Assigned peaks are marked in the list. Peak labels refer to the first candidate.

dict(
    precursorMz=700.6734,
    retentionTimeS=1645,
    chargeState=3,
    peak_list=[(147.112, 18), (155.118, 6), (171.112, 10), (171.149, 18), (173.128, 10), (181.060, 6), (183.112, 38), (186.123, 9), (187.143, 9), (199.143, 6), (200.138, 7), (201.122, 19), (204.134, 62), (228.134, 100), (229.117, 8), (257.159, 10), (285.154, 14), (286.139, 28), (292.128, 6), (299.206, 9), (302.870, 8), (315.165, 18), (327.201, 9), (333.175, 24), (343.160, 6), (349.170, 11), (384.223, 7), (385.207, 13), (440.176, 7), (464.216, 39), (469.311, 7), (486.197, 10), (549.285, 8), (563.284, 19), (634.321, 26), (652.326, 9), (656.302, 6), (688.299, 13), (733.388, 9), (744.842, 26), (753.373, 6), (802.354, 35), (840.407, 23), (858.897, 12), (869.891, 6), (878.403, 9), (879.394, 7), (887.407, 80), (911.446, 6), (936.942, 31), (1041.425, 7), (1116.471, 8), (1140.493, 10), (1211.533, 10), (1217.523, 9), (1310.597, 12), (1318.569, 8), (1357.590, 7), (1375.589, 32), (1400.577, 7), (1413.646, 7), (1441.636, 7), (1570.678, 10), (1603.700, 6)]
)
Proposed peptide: no reliable match

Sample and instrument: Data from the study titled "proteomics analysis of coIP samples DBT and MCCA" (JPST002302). The sample originates from Mus musculus. Conditions of this sample: genotype: wild type; treatment: anti-MCCA antibody pull-down. The enzyme used for digestion was trypsin. The peptide ions were fragmented by HCD; the mass spectrometer was Q Exactive.